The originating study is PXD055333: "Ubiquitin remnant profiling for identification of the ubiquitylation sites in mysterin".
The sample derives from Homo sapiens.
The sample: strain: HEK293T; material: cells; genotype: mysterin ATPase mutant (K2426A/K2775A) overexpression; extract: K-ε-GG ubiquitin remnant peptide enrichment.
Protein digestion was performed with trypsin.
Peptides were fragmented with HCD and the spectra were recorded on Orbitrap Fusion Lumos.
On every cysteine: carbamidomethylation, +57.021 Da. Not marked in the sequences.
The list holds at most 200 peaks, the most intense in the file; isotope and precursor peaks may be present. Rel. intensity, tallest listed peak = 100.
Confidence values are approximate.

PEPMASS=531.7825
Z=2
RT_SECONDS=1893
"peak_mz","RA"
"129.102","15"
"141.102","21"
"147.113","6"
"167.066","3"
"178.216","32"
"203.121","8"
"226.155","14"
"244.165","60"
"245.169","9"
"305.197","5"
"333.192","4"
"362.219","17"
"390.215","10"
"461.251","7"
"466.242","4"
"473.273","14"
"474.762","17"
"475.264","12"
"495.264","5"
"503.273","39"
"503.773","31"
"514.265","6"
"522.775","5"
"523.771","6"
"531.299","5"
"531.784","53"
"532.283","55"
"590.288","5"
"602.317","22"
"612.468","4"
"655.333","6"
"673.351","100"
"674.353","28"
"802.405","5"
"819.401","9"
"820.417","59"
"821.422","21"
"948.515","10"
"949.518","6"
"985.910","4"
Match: K(+114.04)FAETQPK
Assignment confidence: very high
Molecular formula: C47H75N13O15 | Calculated monoisotopic mass: 1061.5506 Da | Bonds covered: 6 of 7 | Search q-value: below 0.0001 | Protein match: Elongation factor 1-gamma (EEF1G, P26641) | Position in protein: 220-227 | Protein's organism: Homo sapiens | Precursor neutral mass: 1061.550 Da
Peaks accounted for: y1-H2O 129.102; y1 147.113; y2-H2O 226.155; y2 244.165; y2 M+1 245.169; a2 362.219; b2 390.215; b3 461.251; y4 473.273; precursor-H2O²⁺ 522.775; precursor²⁺ 531.784; precursor²⁺ M+1 532.283; b4 590.288; y5 602.317; y6-H2O 655.333; y6 673.351; y6 M+1 674.353; y7-H2O 802.405; b6 819.401; y7 820.417; y7 M+1 821.422